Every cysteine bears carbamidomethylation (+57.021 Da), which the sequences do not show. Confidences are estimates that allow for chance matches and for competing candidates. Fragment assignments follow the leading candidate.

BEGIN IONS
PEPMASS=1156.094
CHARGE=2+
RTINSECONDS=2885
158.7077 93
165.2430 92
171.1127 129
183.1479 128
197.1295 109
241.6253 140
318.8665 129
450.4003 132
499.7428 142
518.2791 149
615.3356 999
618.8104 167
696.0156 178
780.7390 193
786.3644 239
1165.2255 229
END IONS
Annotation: 518.2791 -> y(4), 615.3356 -> y(5) +P, 171.1127 -> b(2) +AV
Sequence: AVVNSAAPDSSSAQLAGAVPLEEK
Probability correct: 60%
Close rivals: none

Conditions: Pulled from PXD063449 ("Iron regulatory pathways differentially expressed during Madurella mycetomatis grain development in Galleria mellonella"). Origin (species): Madurella mycetomatis. Mycelia grown 7 days in iron-deplete medium, ground in liquid nitrogen, SDS lysis, FASP tryptic digest; 250 ng peptides on Dionex RSLCnano with Q Exactive, 2 h 13 min gradient, Top15 DDA; Proteome Discoverer search. Conditions of this sample: strain: MM55; material: mycelia; treatment: iron limitation; time: 7 days; medium: iron-deplete yeast nitrogen base with glucose and glutamine, pH 6.5; extract: SDS lysate, FASP tryptic digest. Proteins were digested with trypsin. Measured on Q Exactive (HCD).